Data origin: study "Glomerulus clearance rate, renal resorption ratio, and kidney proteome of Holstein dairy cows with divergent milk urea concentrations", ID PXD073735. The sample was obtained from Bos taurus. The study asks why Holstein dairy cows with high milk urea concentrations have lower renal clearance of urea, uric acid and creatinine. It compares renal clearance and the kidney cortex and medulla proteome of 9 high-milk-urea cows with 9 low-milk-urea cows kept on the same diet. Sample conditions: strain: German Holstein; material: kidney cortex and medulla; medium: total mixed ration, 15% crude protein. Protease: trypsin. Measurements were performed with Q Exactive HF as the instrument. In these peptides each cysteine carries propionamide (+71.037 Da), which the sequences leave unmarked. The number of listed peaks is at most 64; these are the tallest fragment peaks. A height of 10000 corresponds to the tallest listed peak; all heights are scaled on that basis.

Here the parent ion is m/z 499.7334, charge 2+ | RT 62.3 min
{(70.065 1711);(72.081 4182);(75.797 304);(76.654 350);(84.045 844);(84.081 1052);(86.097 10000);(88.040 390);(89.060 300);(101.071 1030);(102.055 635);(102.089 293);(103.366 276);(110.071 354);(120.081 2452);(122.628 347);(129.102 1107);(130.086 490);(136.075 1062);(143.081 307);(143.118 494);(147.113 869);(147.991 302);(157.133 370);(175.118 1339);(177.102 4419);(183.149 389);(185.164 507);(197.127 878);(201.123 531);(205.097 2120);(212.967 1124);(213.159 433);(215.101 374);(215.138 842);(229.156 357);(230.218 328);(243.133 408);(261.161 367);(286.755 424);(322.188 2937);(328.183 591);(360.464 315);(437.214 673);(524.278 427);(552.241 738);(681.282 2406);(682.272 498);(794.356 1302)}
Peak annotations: 175.118 [y1+ +R], 322.188 [y2+ +F], 437.214 [y3+ +D], 552.241 [y4+ +D], 681.282 [y5+ +E], 205.097 [b2+ +GF], 177.102 [a2+], 215.138 [int. LE-CO], 243.133 [int. LE], 261.161 [int. FL], 84.045 [immonium E-H2O], 86.097 [immonium L/I], 88.040 [immonium D], 102.055 [immonium E], 120.081 [immonium F]
First choice: GFLEDDFR
Reliability: 99%
PTMs: none
Error: +1.7 ppm
Bond coverage: 6 of 7
Measured neutral mass: 997.452 Da
Order taken from the database: G1-F2